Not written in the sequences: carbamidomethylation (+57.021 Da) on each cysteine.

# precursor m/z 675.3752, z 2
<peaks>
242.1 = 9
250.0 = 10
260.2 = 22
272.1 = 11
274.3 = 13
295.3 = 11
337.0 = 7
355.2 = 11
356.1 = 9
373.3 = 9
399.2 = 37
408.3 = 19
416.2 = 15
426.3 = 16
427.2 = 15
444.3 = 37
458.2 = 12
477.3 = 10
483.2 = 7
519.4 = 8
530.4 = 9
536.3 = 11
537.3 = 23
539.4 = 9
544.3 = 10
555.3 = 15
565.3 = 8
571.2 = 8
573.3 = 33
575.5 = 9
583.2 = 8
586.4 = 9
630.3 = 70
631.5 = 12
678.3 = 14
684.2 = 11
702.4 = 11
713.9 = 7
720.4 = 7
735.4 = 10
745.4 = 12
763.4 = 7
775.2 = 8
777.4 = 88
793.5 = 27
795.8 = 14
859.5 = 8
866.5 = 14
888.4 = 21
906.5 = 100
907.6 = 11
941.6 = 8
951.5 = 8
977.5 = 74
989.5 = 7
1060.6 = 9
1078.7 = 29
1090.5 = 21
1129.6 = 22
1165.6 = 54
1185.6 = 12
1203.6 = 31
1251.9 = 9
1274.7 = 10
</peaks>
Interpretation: ALSTAEFGEAIIK
Match probability: 99%
PTMs: none | Elemental formula: C61H100N14O20 | Monoisotopic mass: 1348.7238 Da | Share of listed intensity explained: 61% | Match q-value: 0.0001 | Neutral mass: 1348.736 Da | Stretches of unproven order: A1-L2, E6-F7, G8-E9, A10-I11
Peaks accounted for:
<peaks>
242.1 = 9 (none)
250.0 = 10 (none)
260.2 = 22 (y2)
272.1 = 11 (b3)
274.3 = 13 (none)
295.3 = 11 (none)
337.0 = 7 (none)
355.2 = 11 (b4-H2O)
356.1 = 9 (none)
373.3 = 9 (y3 or b4)
399.2 = 37 (none)
408.3 = 19 (none)
416.2 = 15 (a5)
426.3 = 16 (b5-H2O or y4-H2O)
427.2 = 15 (none)
444.3 = 37 (y4)
458.2 = 12 (none)
477.3 = 10 (none)
483.2 = 7 (none)
519.4 = 8 (none)
530.4 = 9 (none)
536.3 = 11 (none)
537.3 = 23 (none)
539.4 = 9 (none)
544.3 = 10 (none)
555.3 = 15 (b6-H2O or y5-H2O)
565.3 = 8 (none)
571.2 = 8 (none)
573.3 = 33 (y5 or b6)
575.5 = 9 (none)
583.2 = 8 (y11(2+))
586.4 = 9 (none)
630.3 = 70 (y6)
631.5 = 12 (y6 13C)
678.3 = 14 (none)
684.2 = 11 (none)
702.4 = 11 (b7-H2O)
713.9 = 7 (none)
720.4 = 7 (b7)
735.4 = 10 (none)
745.4 = 12 (none)
763.4 = 7 (none)
775.2 = 8 (none)
777.4 = 88 (y7 or b8)
793.5 = 27 (none)
795.8 = 14 (none)
859.5 = 8 (none)
866.5 = 14 (none)
888.4 = 21 (b9-H2O)
906.5 = 100 (y8)
907.6 = 11 (y8 13C)
941.6 = 8 (none)
951.5 = 8 (none)
977.5 = 74 (y9)
989.5 = 7 (none)
1060.6 = 9 (y10-H2O)
1078.7 = 29 (y10)
1090.5 = 21 (b11)
1129.6 = 22 (none)
1165.6 = 54 (y11)
1185.6 = 12 (b12-H2O)
1203.6 = 31 (b12)
1251.9 = 9 (none)
1274.7 = 10 (none)
</peaks>

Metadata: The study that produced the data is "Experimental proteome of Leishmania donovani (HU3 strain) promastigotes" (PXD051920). Taxon: Leishmania donovani. Cleavage enzyme: trypsin. Instrument used: LTQ Orbitrap Velos. Low-resolution MS/MS; allow 0.5 m/z on fragment masses.